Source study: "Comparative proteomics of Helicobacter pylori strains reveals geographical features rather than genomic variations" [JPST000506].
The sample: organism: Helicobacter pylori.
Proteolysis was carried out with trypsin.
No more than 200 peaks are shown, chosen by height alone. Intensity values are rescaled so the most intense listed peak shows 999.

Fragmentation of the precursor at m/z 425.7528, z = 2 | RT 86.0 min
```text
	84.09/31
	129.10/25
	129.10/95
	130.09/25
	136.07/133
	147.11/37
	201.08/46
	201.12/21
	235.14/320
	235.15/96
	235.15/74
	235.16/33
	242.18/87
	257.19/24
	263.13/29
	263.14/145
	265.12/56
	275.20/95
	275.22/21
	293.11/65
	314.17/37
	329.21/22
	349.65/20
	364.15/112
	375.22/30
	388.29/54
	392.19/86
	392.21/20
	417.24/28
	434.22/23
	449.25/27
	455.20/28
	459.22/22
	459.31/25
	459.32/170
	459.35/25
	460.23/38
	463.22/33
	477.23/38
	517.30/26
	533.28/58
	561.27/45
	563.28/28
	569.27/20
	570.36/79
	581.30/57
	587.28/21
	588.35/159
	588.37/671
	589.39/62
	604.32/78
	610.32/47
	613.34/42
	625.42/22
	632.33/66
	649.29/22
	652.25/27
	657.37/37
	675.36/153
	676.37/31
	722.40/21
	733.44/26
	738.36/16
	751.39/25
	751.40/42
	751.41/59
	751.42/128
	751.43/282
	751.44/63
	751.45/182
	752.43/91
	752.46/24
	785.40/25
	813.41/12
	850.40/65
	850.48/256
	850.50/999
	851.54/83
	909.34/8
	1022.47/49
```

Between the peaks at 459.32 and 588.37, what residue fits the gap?
Gap of 129.05 observed, consistent with residue mass 129.04 for glutamate (E).

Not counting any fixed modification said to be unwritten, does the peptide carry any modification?
No, nothing to report.

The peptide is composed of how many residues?
7 residues long.

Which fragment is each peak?
parent (850.50) | y5 (588.37) | y4 (459.32) | b2 (263.14) | imm Y (136.07) | internal YEA (364.15) | a2 (235.15) | y2 (275.20) | y5-H2O (570.36) | y6 (751.44) | y3 (388.29) | internal YEAL (477.23) | y1 (147.11) | b4 (463.22) | parent-NH3²⁺ (417.24) | y1-NH3 (130.09)

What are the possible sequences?
1. VYEALKK - 0.99

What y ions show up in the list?
y1, y2, y3, y4, y5 and y6.

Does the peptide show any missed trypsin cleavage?
Yes; the enzyme missed 1, after K6.

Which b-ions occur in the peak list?
b2 and b4.

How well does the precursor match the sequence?
m/z calculated: 425.7553. Resulting error: -5.8 ppm.